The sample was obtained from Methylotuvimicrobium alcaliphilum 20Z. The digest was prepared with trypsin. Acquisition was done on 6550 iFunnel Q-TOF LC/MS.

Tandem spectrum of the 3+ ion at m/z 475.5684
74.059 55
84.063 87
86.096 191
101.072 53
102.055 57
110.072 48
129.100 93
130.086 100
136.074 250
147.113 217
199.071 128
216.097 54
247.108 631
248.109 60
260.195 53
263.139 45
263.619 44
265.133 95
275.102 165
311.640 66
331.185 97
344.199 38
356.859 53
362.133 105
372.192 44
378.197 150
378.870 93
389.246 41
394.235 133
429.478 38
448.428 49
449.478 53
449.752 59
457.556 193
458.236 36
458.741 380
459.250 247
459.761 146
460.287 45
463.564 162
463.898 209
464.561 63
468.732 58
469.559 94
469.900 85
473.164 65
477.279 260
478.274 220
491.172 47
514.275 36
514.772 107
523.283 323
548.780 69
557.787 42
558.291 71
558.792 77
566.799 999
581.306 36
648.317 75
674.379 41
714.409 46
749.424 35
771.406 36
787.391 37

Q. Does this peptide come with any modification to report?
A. None to report.

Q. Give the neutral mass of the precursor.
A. It comes to 1423.683 Da, via (m/z − 1.00728) × 3.

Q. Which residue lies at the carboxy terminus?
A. K, lysine.

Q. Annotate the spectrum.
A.
147.113 y1
74.059 y1^2+
260.195 y2
394.235 y6^2+
523.283 y8^2+
566.799 y9^2+
378.197 y9^3+
648.317 y10^2+
129.100 y1-H2O
130.086 y1-NH3
449.752 y7-H2O^2+
514.275 y8-H2O^2+
514.772 y8-NH3^2+
557.787 y9-H2O^2+
558.291 y9-NH3^2+
275.102 b2-H2O
362.133 b3-H2O
491.172 b4-H2O
102.055 a1
469.559 parent-H2O^3+
469.900 parent-NH3^3+
86.096 imm. L/I
136.074 imm. Y
558.792 y9-NH3^2+ isotope

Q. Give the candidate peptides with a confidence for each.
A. EYSEEREELLK
Certainty: 99%
Other contenders: -